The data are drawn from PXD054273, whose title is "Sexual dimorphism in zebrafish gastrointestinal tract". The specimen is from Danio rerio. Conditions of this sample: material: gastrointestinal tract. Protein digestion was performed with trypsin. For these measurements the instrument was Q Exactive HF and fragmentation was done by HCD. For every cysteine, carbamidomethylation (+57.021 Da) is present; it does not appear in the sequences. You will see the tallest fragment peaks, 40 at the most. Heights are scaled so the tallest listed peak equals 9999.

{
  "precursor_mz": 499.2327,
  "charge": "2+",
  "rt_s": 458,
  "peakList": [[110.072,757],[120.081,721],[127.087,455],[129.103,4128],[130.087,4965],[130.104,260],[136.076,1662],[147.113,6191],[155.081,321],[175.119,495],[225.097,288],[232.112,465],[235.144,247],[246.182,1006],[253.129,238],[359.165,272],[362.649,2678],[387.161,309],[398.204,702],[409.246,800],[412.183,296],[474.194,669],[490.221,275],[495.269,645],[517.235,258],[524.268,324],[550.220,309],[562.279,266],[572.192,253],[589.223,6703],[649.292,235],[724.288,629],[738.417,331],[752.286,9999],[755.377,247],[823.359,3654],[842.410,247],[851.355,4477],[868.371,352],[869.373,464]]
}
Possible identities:
1) SDRDDYVK	very high
Modifications: none
Elemental formula: C41H64N12O17
Error: -0.4 ppm
Cleavages seen: 6 of 7
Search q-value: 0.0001
Organism: Danio rerio
Residues whose order the peaks leave open: S1-D2
Annotation: {"b6": 752.286, "b5": 589.223, "y1": 147.113, "y1-17": 130.087, "b7": 851.355, "y1-18": 129.103, "a7": 823.359, "imm(Y)": 136.076, "y2": 246.182, "y3": 409.246, "y6(2+)": 398.204, "b4": 474.194, "a6": 724.288, "y4": 524.268, "internal-DRD": 387.161, "b3": 359.165, "y1-18+i": 130.104, "b5-17": 572.192}